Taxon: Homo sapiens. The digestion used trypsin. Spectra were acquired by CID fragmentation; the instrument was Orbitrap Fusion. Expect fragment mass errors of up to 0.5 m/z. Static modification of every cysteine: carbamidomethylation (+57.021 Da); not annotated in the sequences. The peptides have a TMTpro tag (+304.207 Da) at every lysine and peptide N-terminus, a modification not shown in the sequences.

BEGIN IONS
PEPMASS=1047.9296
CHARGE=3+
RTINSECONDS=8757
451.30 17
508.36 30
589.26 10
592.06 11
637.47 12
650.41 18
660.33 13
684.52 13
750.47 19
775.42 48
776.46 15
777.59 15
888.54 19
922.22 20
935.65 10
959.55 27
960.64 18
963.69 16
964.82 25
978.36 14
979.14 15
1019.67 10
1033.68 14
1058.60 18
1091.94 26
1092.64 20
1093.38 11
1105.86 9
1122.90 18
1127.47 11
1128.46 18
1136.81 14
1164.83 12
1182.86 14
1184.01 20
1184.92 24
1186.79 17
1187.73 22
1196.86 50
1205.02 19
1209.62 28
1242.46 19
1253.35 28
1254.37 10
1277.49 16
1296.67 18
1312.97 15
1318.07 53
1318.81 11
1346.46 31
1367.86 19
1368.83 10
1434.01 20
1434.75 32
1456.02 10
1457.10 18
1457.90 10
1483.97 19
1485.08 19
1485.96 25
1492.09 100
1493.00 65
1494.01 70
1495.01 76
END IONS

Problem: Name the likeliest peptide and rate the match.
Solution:
1) NVAADIAVQLCESVANKLEGK | secure

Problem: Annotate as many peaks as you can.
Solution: 451.30 y(1); 508.36 y(2); 637.47 y(3); 750.47 y(4); 1182.86 y(5); 592.06 y(5)^2; 1296.67 y(6); 1367.86 y(7); 684.52 y(7)^2; 922.22 y(11)^2; 1277.49 y(18)^2; 1312.97 y(19)^2; 660.33 b(4); 775.42 b(5); 888.54 b(6); 959.55 b(7); 1058.60 b(8); 1186.79 b(9); 650.41 b(10)^2; 1196.86 b(17)^2; 1253.35 b(18)^2; 1318.07 b(19)^2; 1346.46 b(20)^2; 1187.73 b(17)-H2O^2; 776.46 b(5) iso1; 960.64 b(7) iso1; 1368.83 y(7) iso1

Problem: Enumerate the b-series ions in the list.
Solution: b4, b5, b6, b7, b8, b9, b10, b17, b18, b19 and b20.

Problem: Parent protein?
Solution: Signal recognition particle receptor subunit alpha (SRPRA, P08240), residues 353 to 373.

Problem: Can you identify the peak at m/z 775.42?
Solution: m/z 775.42 represents b(5), namely the first 5 residues (NVAAD), charge 1+.